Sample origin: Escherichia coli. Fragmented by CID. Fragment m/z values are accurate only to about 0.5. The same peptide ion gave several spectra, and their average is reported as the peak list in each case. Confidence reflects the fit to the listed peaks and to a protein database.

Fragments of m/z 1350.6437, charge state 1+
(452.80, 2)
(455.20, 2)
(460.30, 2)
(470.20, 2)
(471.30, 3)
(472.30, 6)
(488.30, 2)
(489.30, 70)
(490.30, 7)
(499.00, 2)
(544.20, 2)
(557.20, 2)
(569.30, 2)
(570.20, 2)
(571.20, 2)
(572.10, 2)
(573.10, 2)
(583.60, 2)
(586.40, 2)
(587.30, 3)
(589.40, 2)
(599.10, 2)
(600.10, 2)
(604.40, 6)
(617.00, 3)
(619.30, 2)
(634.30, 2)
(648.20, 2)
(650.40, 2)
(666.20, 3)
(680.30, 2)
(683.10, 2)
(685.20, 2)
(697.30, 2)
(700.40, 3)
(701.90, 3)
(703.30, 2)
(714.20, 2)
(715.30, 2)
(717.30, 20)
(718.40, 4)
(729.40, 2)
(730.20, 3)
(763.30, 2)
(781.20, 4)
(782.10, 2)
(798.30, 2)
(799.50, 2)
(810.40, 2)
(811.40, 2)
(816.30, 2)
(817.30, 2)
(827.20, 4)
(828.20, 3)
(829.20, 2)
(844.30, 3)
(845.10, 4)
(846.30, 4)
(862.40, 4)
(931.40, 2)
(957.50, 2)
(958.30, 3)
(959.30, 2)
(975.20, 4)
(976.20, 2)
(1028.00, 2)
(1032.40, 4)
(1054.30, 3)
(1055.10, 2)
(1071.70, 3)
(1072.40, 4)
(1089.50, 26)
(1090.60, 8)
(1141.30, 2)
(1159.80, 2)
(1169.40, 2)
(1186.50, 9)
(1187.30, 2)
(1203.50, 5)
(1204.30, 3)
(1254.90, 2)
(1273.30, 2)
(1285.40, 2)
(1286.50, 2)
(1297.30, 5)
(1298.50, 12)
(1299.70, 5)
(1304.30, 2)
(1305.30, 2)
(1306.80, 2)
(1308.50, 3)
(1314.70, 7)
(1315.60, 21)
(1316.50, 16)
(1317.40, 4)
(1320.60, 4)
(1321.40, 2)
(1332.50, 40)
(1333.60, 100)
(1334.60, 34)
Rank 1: FNGWELDINSR (high)
Modifications: none | Elemental formula: C60H87N17O19 | Monoisotopic mass: 1349.6364 Da | Explained intensity: 47% | Bonds covered: 2 of 10 | Source protein: Aerobic respiration control protein ArcA (arcA, P0A9Q1) | Location: 139-149 | Protein's organism: Escherichia coli | Residues the ladder does not order: F1-E5, L6-D7, I8-R11
Assigned peaks:
489.30,y4
490.30,y4 13C
717.30,y6
718.40,y6 13C
1089.50,b9 or y9
1186.50,y10-NH3
1187.30,y10-NH3 13C
1332.50,parent-H2O
1333.60,parent-NH3